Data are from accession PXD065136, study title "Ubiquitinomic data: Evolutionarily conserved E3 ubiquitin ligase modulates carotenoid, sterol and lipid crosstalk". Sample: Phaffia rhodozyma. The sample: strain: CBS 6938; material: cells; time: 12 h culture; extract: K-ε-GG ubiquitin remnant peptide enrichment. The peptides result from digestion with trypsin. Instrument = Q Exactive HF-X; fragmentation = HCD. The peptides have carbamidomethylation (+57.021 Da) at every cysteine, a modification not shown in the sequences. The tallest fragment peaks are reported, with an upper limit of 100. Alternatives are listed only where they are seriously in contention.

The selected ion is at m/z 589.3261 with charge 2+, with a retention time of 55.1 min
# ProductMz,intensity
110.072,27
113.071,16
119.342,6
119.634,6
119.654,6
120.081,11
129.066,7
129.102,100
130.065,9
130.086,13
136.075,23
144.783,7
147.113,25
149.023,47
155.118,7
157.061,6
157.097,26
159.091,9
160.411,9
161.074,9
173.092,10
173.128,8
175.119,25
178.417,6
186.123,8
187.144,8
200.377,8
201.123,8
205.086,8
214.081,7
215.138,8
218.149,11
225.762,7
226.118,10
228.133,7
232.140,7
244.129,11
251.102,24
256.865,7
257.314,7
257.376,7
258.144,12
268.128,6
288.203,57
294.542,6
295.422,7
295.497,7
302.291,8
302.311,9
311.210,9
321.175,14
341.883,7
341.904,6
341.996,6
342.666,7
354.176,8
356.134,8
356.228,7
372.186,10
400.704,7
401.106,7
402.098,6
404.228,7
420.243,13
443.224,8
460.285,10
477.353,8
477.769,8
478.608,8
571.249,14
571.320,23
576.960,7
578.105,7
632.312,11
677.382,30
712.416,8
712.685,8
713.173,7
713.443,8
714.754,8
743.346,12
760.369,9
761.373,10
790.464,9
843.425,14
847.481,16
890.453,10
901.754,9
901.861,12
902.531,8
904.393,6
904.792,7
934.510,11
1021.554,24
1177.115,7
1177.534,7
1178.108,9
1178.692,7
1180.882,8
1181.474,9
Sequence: GVSSGLGSIVSSK
Estimated probability: 0.99
Chemical formula: C49H88N14O19
Theoretical neutral mass: 1176.6350 Da
Backbone bonds with an ion: 8 of 12
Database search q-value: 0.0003
From protein: Cytochrome c oxidase assembly protein COX20, mitochondrial (A0A0F7SFJ8)
Protein's organism: Phaffia rhodozyma
Neutral mass: 1176.638 Da
Fragment ions: {"a2": 129.102, "y7": 677.382, "b2": 157.097, "y1": 147.113, "y11": 1021.554, "y9": 847.481, "y3": 321.175, "y4": 420.243, "y1-NH3": 130.086, "int SGL": 258.144, "b3": 244.129, "y10": 934.510, "b3-H2O": 226.118, "y8": 790.464, "int GLG": 228.133}